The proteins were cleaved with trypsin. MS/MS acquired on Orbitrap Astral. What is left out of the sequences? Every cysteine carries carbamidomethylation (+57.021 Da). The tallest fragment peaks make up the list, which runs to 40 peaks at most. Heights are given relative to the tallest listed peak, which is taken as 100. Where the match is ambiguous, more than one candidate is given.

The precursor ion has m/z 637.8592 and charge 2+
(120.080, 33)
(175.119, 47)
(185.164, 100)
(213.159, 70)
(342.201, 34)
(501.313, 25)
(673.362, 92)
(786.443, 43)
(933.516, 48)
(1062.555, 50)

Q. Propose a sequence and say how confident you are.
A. VLEFLGDNVIR, probability 99%

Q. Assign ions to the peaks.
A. {"120.08": "imm F", "175.12": "y1", "185.16": "a2", "213.16": "b2", "342.20": "b3", "501.31": "y4", "673.36": "y6", "786.44": "y7", "933.52": "y8", "1062.56": "y9"}

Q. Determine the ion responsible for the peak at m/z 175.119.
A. m/z 175.119 = y1; the last residue (R), charge 1+.

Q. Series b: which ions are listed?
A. b2 and b3.